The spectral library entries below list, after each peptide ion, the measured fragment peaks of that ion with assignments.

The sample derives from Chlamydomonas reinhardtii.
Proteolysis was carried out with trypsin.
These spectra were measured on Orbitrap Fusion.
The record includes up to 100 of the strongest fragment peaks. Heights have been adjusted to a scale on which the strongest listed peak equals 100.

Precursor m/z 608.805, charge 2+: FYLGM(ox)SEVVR
120.0808 ... 31 "imm F"
136.0755 ... 27 "imm Y"
141.1021 ... 7
152.0564 ... 10
158.5084 ... 7
159.0764 ... 18
171.0509 ... 7
175.1189 ... 13 "y(1)"
184.1048 ... 7
185.2456 ... 7
201.6416 ... 7
201.8443 ... 8
203.8101 ... 7
207.0667 ... 7
224.1549 ... 7
235.1070 ... 8
242.7169 ... 8
246.1556 ... 9
274.1029 ... 10
278.8558 ... 7
283.1436 ... 100 "a(2)"
293.8188 ... 8
311.1383 ... 44 "b(2)"
316.3896 ... 7
321.1302 ... 29
327.1291 ... 18
334.7760 ... 7
343.7011 ... 7
345.1403 ... 12
352.1988 ... 7
356.2559 ... 8
361.1021 ... 7
361.3473 ... 7
362.6785 ... 8
369.4656 ... 7
378.8574 ... 7
381.7117 ... 8
386.8825 ... 7
428.9113 ... 8
444.2077 ... 19
469.2853 ... 7
469.8047 ... 7
476.9288 ... 7
479.7148 ... 8
481.2415 ... 7 "b(4)"
495.2023 ... 13
496.5568 ... 7
501.9305 ... 7
503.5386 ... 13
509.0491 ... 7
509.5435 ... 79
509.8787 ... 37
514.8589 ... 7
524.2747 ... 7
540.0583 ... 7
545.8732 ... 7
547.2844 ... 17
584.3022 ... 8
589.3301 ... 24 "y(5)"
600.3142 ... 9
605.6949 ... 7
628.2782 ... 7 "b(5)"
660.3661 ... 35
666.9713 ... 8
704.4254 ... 7
710.2767 ... 8
729.3898 ... 46 "y(7)-CH4SO"
736.3646 ... 12 "y(6)"
772.4884 ... 9
773.4515 ... 44
793.3875 ... 67 "y(7)"
808.3541 ... 7
814.4780 ... 8
837.6258 ... 7
842.4728 ... 43 "y(8)-CH4SO"
872.5186 ... 15
883.3531 ... 7
889.5501 ... 7
901.0912 ... 7
906.4713 ... 58 "y(8)"
916.4590 ... 11
923.1541 ... 7
946.1002 ... 8
958.9831 ... 7
1003.4847 ... 9
1004.2736 ... 12
1005.5390 ... 9 "y(9)-CH4SO"
1019.1063 ... 8
1032.9940 ... 8
1040.6062 ... 8
1048.3112 ... 7
1074.9359 ... 8
1080.6293 ... 7
1088.1123 ... 8
1097.4646 ... 8
1099.9249 ... 8
1128.5077 ... 8
1138.0679 ... 7
1208.8572 ... 7
1224.1459 ... 8
Estimated probability: 99%

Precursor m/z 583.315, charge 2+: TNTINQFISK
112.0503 ... 17
120.0807 ... 15 "imm F"
129.0657 ... 12
129.1021 ... 13 "y(1)-H2O"
130.0496 ... 14
136.0616 ... 19
136.0752 ... 14
147.0764 ... 16
147.1126 ... 15 "y(1)"
150.7676 ... 9
150.7726 ... 13
150.7854 ... 24
150.7921 ... 13
152.0565 ... 37
162.8403 ... 13
179.4892 ... 10
187.1437 ... 15
189.3030 ... 11
200.0906 ... 9
203.7529 ... 9
215.1387 ... 12
216.0976 ... 97 "b(2)"
216.1338 ... 16 "y(2)-H2O"
223.4909 ... 11
234.1447 ... 61 "y(2)"
240.4237 ... 10
241.7960 ... 12
242.9405 ... 11
243.1085 ... 20
252.2453 ... 12
256.0927 ... 11
277.7106 ... 10
278.5287 ... 11
299.1346 ... 32 "b(3)-H2O"
300.2763 ... 12
314.9235 ... 10
317.1449 ... 26 "b(3)"
318.9341 ... 14
341.1814 ... 11
347.2278 ... 15 "y(3)"
367.1972 ... 11
373.1499 ... 12
374.6526 ... 12
390.1766 ... 20 "int(NQF)"
391.9281 ... 11
409.0764 ... 12
424.6196 ... 10
439.3835 ... 11
443.4002 ... 12
451.7728 ... 12
458.4515 ... 11
473.0345 ... 16
481.9128 ... 11
490.0336 ... 12
494.2980 ... 16 "y(4)"
510.4883 ... 11
513.9382 ... 12
568.4232 ... 11
574.3094 ... 24 "parent-H2O^2"
574.8026 ... 14 "parent-NH3^2"
585.4579 ... 11
604.3082 ... 13
647.4216 ... 11
654.5707 ... 12
682.6956 ... 11
703.1104 ... 11
709.0508 ... 13
715.5618 ... 11
719.3702 ... 15 "y(6)-NH3"
726.3824 ... 11
736.3978 ... 100 "y(6)"
812.7888 ... 12
813.4631 ... 11
823.0851 ... 12
825.4149 ... 11
832.3844 ... 12
842.5199 ... 12
849.4827 ... 52 "y(7)"
857.0143 ... 13
863.7035 ... 12
892.3601 ... 13
896.1329 ... 11
904.2548 ... 12
904.3380 ... 12
904.8742 ... 12
950.5306 ... 74 "y(8)"
970.4528 ... 13
975.7026 ... 12
999.9972 ... 11
1000.7805 ... 11
1003.0515 ... 13
1006.0419 ... 11
1018.2626 ... 11
1077.5953 ... 13
1097.6376 ... 11
1107.9604 ... 11
1108.6733 ... 12
1118.5509 ... 12
1130.1637 ... 11
1167.9927 ... 12
Estimated probability: 99%